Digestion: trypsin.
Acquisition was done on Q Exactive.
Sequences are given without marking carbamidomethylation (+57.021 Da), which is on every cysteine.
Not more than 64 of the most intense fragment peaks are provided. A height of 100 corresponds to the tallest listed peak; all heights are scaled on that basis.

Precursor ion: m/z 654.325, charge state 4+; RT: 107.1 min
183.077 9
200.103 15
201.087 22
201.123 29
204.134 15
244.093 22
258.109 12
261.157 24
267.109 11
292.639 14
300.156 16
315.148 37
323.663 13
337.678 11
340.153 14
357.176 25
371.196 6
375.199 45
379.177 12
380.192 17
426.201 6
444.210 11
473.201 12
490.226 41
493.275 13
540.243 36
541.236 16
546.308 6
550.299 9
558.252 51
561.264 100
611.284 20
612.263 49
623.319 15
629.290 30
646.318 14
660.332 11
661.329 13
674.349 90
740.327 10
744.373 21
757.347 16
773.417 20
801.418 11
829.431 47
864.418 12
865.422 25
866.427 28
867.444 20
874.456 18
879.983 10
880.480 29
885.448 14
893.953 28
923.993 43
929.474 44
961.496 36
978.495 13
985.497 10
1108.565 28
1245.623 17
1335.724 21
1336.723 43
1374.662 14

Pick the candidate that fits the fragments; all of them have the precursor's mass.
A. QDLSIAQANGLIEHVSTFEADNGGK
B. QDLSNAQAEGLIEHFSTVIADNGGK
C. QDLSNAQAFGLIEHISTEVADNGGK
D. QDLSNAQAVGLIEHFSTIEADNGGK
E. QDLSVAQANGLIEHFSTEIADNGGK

B, which is QDLSNAQAEGLIEHFSTVIADNGGK.

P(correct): 0.99
Peaks accounted for: {"internal AE-H2O": 183.08, "internal AQ": 200.10, "internal AE": 201.09, "internal LS": 201.12, "y2": 204.13, "b2": 244.09, "internal AEG": 258.11, "y3": 261.16, "internal EH": 267.11, "internal EGL": 300.16, "y7++": 337.68, "b3-NH3": 340.15, "b3": 357.18, "internal AEGL": 371.20, "y4": 375.20, "internal IEH": 380.19, "b4-H2O": 426.20, "b4": 444.21, "y5-NH3": 473.20, "y5": 490.23, "internal LIEH": 493.28, "b5-H2O": 540.24, "b5": 558.25, "y6": 561.26, "b6-H2O": 611.28, "b6-NH3": 612.26, "y12++": 623.32, "b6": 629.29, "y7": 674.35, "b7-NH3": 740.33, "y14++": 744.37, "b7": 757.35, "y8": 773.42, "y16++": 829.43, "y9": 874.46, "y17-NH3++": 885.45, "y17++": 893.95, "y18++": 929.47, "y10": 961.50, "y11": 1108.57, "y12": 1245.62, "y13": 1374.66}